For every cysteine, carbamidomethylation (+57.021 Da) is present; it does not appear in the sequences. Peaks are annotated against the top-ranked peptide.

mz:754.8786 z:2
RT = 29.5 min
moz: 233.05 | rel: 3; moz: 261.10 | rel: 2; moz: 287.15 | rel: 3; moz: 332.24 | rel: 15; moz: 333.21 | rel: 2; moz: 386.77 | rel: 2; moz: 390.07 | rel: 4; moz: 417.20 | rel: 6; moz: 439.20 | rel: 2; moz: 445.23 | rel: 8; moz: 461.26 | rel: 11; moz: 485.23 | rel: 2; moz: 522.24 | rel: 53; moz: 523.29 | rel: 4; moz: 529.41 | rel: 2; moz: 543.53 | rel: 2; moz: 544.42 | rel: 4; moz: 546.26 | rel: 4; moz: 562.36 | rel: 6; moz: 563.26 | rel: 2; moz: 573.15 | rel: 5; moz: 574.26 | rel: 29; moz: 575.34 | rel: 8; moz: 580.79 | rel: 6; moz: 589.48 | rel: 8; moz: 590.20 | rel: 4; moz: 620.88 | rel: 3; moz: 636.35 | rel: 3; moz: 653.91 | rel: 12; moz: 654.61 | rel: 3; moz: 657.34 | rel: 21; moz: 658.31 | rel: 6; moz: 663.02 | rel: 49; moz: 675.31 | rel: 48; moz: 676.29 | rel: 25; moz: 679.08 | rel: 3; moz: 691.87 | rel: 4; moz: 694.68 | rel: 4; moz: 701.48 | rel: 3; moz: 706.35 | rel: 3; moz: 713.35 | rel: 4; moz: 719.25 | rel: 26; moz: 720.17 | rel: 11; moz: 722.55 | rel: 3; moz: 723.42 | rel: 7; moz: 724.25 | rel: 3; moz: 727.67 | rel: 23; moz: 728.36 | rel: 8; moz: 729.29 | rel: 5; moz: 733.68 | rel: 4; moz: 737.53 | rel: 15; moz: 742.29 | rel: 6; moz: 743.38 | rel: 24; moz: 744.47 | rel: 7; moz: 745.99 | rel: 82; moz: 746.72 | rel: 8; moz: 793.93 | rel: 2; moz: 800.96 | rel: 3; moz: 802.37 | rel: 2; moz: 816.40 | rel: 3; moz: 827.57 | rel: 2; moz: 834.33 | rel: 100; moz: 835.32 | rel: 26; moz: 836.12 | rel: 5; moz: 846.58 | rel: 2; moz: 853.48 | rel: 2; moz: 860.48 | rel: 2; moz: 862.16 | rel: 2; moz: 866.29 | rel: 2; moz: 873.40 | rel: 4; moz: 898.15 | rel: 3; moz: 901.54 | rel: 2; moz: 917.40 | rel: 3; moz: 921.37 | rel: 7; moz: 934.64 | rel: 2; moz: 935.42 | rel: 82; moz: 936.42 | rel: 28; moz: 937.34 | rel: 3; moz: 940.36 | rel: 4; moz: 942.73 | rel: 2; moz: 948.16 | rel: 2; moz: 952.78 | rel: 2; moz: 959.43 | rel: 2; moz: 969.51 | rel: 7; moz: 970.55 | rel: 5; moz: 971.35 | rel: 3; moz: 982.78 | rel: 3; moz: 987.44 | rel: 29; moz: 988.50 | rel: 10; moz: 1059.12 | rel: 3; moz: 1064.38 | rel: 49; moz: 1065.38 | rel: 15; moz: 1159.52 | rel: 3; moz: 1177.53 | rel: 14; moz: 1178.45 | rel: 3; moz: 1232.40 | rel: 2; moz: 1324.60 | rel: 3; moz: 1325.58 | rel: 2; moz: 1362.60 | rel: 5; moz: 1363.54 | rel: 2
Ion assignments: 522.24 y4; 636.35 y5 +N; 834.33 y7 +PT; 935.42 y8 +T; 1064.38 y9 +E; 1177.53 y10 +I; 1324.60 y11 +F; 663.02 y11++; 332.24 b3 +AIF; 445.23 b4 +I; 574.26 b5 +E; 675.31 b6 +T; 873.40 b8 +PT; 987.44 b9 +N; 1362.60 b12 +PM(ox)M; 261.10 y2-NH3; 816.40 y7-H2O; 917.40 y8-H2O; 1159.52 y10-H2O; 653.91 y11-H2O++; 657.34 b6-H2O; 969.51 b9-H2O; 417.20 a4; 546.26 a5; 959.43 a9; 719.25 y6-H2O or y12++; 745.99 prec-H2O++; 523.29 y4 13C; 575.34 b5 13C; 658.31 b6-H2O 13C; 676.29 b6 13C; 835.32 y7 13C; 936.42 y8 13C; 988.50 b9 13C; 1065.38 y9 13C; 1178.45 y10 13C; 1325.58 y11 13C; 1363.54 b12 13C
Proposed peptides: {"AIFIETPTNPM(ox)MK": "leaning, 65%", "AIFIETPTNPMM(ox)K": "doubtful, 35%"}
The doubt is over which residue is modified.

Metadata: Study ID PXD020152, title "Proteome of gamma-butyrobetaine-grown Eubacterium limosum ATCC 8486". The biological material was derived from Eubacterium limosum. Conditions of this sample: strain: ATCC 8486; genome: CP019962.1; material: cells; treatment: gamma-butyrobetaine as growth substrate; dose: 50 mM; medium: defined anaerobic low salt medium. Digestion was done with trypsin. The mass spectrometer used for acquisition was Orbitrap Fusion. MS2 resolution: low (0.5 m/z tolerance).